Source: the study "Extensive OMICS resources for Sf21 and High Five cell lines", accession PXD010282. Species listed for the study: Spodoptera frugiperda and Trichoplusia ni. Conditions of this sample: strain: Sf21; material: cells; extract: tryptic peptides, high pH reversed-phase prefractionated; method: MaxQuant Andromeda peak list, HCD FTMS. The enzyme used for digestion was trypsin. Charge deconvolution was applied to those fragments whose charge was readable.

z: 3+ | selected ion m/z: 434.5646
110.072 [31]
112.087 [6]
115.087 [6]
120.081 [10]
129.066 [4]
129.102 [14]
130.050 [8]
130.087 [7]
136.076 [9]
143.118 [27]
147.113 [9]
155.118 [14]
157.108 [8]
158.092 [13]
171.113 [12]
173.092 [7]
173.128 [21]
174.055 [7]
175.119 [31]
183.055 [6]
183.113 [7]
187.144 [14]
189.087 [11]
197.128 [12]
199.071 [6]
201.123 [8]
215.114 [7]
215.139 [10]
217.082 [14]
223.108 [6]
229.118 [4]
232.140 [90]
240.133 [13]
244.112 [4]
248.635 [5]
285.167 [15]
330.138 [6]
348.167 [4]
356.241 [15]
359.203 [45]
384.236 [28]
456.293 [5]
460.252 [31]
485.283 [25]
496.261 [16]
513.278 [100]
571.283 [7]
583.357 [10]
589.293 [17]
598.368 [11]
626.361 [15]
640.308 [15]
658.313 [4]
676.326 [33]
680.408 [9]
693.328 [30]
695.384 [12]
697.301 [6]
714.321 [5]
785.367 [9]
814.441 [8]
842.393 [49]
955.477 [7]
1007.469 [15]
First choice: RQVEISEIDGR, 99%
Mass error: -1.2 ppm; Bond coverage: 8 of 10; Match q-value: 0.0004; Precursor neutral mass: 1300.672 Da
Ions assigned:
112.087 → imm(R-NH3)
157.108 → y_1-H2O+
158.092 → y_1-NH3+
173.128 → int. IS-CO
175.119 → y_1+
183.113 → int. IS-H2O
189.087 → int. SE-CO
199.071 → int. SE-H2O
201.123 → int. IS
215.114 → y_2-NH3+
217.082 → int. SE
229.118 → int. VE
232.140 → y_2+
285.167 → b_2+
330.138 → y_3-NH3+
356.241 → a_3+
384.236 → b_3+
460.252 → y_4+
485.283 → a_4+
513.278 → b_4+
571.283 → y_5-H2O+
589.293 → y_5+
598.368 → a_5+
626.361 → b_5+
658.313 → y_6-H2O+
676.326 → y_6+
695.384 → b_6-H2O+